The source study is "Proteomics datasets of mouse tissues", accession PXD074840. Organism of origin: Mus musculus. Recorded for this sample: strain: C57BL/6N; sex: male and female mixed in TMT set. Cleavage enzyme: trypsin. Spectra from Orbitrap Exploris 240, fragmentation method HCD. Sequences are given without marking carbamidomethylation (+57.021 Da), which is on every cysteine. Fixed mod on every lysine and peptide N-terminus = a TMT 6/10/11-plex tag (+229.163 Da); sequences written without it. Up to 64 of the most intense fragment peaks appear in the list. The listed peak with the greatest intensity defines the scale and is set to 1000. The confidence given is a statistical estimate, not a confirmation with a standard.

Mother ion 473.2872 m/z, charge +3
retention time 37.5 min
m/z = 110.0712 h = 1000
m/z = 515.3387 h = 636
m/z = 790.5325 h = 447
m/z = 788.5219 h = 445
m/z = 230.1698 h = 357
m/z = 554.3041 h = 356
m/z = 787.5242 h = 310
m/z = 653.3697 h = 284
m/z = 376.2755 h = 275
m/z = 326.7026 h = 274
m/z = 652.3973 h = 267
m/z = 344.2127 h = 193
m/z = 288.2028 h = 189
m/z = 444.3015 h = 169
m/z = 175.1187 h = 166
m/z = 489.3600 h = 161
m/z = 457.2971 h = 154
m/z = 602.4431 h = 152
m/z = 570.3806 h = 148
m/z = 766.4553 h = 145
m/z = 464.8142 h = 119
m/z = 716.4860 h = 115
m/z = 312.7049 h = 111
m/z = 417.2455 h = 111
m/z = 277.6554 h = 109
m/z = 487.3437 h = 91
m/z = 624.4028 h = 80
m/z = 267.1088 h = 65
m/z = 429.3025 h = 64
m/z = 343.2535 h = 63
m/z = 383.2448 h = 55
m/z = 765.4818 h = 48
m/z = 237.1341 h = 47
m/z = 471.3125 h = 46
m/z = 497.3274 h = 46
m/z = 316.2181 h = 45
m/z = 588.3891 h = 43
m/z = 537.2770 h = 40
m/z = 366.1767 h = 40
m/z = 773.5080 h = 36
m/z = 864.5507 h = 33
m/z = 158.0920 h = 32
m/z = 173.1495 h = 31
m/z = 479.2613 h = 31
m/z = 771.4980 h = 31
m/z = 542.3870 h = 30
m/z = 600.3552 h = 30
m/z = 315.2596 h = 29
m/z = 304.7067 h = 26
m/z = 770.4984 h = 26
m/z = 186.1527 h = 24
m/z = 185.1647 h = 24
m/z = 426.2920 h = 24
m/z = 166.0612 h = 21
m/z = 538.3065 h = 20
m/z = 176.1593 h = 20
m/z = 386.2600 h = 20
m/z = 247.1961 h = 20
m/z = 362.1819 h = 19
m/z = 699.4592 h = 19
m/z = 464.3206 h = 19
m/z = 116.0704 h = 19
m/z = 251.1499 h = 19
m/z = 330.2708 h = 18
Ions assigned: immonium H = 110.0712, y1-NH3 = 158.0920, y1 = 175.1187, tag ion = 230.1698, int. VH = 237.1341, int. HL = 251.1499, int. HE = 267.1088, y4 2+ = 277.6554, y2 = 288.2028, a1 = 315.2596, b4 2+ = 326.7026, b1 = 343.2535, int. VHE = 366.1767, b5 2+ = 383.2448, y3 = 417.2455, b2-H2O = 426.2920, b2 = 444.3015, y8-NH3 2+ = 479.2613, a3 = 487.3437, b3-H2O = 497.3274, b3 = 515.3387, y4-NH3 = 537.2770, y9 2+ = 538.3065, y4 = 554.3041, a4 = 624.4028, b4 = 652.3973, y5 = 653.3697, b5 = 765.4818, y6 = 766.4553, b6 = 864.5507
Top candidate: ITAHLVHELR - secure
Mods: only the fixed ones
Chemical formula: C61[13C]4H109N18[15N]O16
Error: -0.5 ppm
Explained intensity: 60%
Bonds covered: 9 of 9
Order not fixed by the main ion series: none